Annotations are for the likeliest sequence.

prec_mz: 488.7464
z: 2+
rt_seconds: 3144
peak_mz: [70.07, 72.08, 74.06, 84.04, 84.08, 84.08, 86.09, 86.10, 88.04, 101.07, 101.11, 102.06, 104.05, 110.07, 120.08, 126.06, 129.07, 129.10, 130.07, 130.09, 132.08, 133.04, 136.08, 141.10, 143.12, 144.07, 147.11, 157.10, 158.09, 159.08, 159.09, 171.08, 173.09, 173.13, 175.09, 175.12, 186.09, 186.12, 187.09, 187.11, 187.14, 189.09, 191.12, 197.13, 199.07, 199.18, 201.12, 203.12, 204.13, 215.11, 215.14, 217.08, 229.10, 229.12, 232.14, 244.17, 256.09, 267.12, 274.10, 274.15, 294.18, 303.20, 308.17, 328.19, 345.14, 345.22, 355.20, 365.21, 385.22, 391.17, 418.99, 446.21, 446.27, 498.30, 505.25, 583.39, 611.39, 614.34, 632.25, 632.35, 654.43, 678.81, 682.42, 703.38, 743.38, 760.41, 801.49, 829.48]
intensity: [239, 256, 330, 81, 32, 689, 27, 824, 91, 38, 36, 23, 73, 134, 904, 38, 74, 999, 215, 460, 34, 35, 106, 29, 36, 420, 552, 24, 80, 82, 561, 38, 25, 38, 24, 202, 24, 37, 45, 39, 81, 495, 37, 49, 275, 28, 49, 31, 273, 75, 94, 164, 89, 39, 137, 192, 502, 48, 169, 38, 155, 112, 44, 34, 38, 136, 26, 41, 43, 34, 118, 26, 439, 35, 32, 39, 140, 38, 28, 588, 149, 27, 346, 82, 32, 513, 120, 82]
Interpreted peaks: 74.06 = imm(T) | 86.10 = imm(L/I) | 88.04 = a1 | 158.09 = y1-NH3 | 159.09 = imm(W) | 175.12 = y1 | 189.09 = a2 | 199.07 = b2-H2O | 215.11 = y2-NH3 | 217.08 = b2 | 232.14 = y2 | 256.09 = b3-H2O | 274.10 = b3 | 308.17 = y5-NH3 2+ | 328.19 = y3-NH3 | 345.14 = b4 | 345.22 = y3 | 446.27 = y4 | 614.34 = y5-H2O | 632.35 = y5 | 703.38 = y6 | 743.38 = y7-NH3 | 760.41 = y7
Proposed peptide: DTGAWTIGR
Chance of being right: 0.99
Mods: none
Chemical formula: C42H65N13O14
Error: +0.9 ppm
Explained intensity: 41%
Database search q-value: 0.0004
Species: Dreissena polymorpha
Precursor neutral mass: 975.478 Da
Stretches of unproven order: D1-T2

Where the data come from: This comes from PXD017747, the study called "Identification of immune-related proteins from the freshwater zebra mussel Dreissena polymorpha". The sample was taken from Dreissena polymorpha. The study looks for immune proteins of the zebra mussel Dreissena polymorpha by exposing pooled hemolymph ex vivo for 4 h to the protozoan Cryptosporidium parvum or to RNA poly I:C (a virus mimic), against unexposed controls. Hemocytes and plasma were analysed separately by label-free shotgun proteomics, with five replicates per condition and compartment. Proteins were digested with trypsin. The instrument used was Q Exactive HF.